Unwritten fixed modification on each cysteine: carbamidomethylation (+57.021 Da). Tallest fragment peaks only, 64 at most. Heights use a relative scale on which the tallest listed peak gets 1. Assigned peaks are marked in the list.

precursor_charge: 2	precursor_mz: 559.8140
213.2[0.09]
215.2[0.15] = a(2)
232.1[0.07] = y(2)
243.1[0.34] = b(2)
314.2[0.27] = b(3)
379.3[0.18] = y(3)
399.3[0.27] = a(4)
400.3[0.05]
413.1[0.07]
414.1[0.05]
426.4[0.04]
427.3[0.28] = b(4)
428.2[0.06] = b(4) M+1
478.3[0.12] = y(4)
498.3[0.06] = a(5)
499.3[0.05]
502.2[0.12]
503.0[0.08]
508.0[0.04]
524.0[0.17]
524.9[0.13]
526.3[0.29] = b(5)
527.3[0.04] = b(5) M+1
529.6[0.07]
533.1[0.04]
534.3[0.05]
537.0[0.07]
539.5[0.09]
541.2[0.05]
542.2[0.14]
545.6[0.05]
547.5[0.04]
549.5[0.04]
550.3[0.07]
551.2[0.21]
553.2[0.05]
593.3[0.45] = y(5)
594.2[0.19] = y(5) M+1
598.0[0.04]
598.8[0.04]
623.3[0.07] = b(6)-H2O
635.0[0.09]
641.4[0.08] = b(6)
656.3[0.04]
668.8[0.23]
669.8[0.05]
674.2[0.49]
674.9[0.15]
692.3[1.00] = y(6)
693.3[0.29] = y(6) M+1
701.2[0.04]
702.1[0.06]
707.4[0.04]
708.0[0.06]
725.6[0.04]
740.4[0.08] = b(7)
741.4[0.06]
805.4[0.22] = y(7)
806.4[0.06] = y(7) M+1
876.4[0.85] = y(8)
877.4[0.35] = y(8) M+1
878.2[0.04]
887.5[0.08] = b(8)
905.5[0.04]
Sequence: LEAIVDVFGR, probability 99%
PTMs: none
Formula: C51H83N13O15
Monoisotopic mass: 1117.6132 Da
Mass error: +0.3 ppm
Bond coverage: 7 of 9
Measured neutral mass: 1117.613 Da

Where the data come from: Organism(s): Eubacterium limosum. Sample details: strain: ATCC 8486; genome: CP019962.1; material: cells; treatment: gamma-butyrobetaine as growth substrate; dose: 50 mM; medium: defined anaerobic low salt medium. Protease: trypsin. Acquisition was done on Orbitrap Fusion. MS2 resolution: low (0.5 m/z tolerance).